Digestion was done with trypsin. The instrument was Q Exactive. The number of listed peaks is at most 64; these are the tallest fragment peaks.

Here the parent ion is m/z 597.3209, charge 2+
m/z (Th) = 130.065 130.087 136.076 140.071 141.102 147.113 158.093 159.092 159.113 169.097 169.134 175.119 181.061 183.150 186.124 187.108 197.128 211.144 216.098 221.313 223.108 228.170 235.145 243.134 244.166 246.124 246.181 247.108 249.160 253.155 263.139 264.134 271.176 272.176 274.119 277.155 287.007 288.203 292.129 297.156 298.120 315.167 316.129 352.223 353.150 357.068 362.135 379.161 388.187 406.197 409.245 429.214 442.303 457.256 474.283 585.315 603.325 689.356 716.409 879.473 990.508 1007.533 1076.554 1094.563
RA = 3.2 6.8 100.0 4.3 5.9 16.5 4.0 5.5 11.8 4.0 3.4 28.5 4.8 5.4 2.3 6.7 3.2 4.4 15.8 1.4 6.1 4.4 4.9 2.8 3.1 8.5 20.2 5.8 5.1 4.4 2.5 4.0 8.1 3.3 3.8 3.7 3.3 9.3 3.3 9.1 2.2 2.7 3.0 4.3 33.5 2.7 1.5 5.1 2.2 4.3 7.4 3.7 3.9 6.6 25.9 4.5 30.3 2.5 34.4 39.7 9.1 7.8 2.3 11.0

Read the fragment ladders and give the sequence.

Precursor m/z 597.3209 at 2+ works out to 1192.627 Da neutral mass.

Reading the y ions from the C-terminus, with water plus a proton (19.018) as the start:
y1 175.119: +156.101 = R
y2 288.203: +113.084 = L/I
y3 474.283: +186.080 = W
y4 603.325: +129.042 = E
y5 716.409: +113.084 = L/I
y6 879.473: +163.064 = Y
y7 1007.533: +128.060 = Q
y8 1094.563: +87.030 = S
Difference between MH+ and the last y ion: 99.07 = V

The b ladder begins at 1.007 (a proton) and is read from the N-terminus:
b2 187.108: +186.101 = a gap, perhaps S + V
b3 315.167: +128.059 = Q

The peptide comes out as VSQYIEWLR, calculated mass 1192.624 Da. The ladders do not distinguish L from I.

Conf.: firm, 99%
Peak assignments: Y immonium 136.076 | y1-NH3 158.093 | W immonium 159.092 | a2 159.113 | b2-H2O 169.097 | y1 175.119 | b2 187.108 | internal-SQ 216.098 | internal-IE 243.134 | internal-YI-CO 249.160 | internal-QY-CO 264.134 | y2-NH3 271.176 | internal-YI 277.155 | y2 288.203 | internal-QY 292.129 | b3-H2O 297.156 | internal-EW-H2O 298.120 | b3 315.167 | internal-EW 316.129 | internal-SQY 379.161 | internal-YIE-H2O 388.187 | internal-YIE 406.197 | internal-IEW 429.214 | y3-NH3 457.256 | y3 474.283 | y4-H2O 585.315 | y4 603.325 | y5 716.409 | y6 879.473 | y7-NH3 990.508 | y7 1007.533 | y8-H2O 1076.554 | y8 1094.563